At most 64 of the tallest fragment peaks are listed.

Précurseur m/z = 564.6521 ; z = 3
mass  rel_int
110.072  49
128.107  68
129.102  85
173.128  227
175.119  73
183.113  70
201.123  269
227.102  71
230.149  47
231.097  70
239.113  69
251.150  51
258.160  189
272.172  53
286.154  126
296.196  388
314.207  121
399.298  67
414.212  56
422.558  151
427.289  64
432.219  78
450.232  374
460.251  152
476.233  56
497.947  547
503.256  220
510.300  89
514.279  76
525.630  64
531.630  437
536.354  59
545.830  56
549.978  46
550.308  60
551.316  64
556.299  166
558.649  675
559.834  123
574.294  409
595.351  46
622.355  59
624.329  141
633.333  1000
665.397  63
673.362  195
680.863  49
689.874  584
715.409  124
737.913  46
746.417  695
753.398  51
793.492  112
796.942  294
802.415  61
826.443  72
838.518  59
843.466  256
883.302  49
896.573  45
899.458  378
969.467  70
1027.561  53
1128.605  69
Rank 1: VTLLHTKPEVAAQER [99%]
Modifications: none | Formula: C74H126N22O23 | Calculated monoisotopic mass: 1690.9366 Da | Matched intensity: 82% | Protein match: Advillin (AVIL, O75366) | Neutral mass: 1690.934 Da | Order not fixed by the main ion series: P8-E9, Q13-E14
Peaks accounted for:
| m/z | ion |
|---|---|
| 110.072 | H immonium |
| 173.128 | a2 |
| 175.119 | y1 |
| 183.113 | b2-H2O |
| 201.123 | b2 |
| 227.102 | internal-PE |
| 230.149 | internal-TK |
| 239.113 | internal-HT |
| 251.150 | internal-LH |
| 286.154 | y2-H2O |
| 296.196 | b3-H2O |
| 314.207 | b3 |
| 399.298 | a4 |
| 414.212 | y3-H2O |
| 427.289 | b4 |
| 432.219 | y3 |
| 450.232 | y8²⁺ |
| 460.251 | y12³⁺ |
| 497.947 | y13³⁺ |
| 503.256 | y4 |
| 510.300 | b9²⁺ |
| 514.279 | y9²⁺ |
| 531.630 | y14³⁺ |
| 551.316 | b10-NH3²⁺ |
| 558.649 | parent-H2O³⁺ |
| 559.834 | b10²⁺ |
| 574.294 | y5 |
| 595.351 | b11²⁺ |
| 622.355 | b12-NH3²⁺ |
| 624.329 | y11-H2O²⁺ |
| 633.333 | y11²⁺ |
| 665.397 | b6 |
| 673.362 | y6 |
| 680.863 | y12-H2O²⁺ |
| 689.874 | y12²⁺ |
| 746.417 | y13²⁺ |
| 793.492 | b7 |
| 796.942 | y14²⁺ |
| 899.458 | y8 |
| 1027.561 | y9 |
| 1128.605 | y10 |

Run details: organism=Homo sapiens. The method of fragmentation was HCD.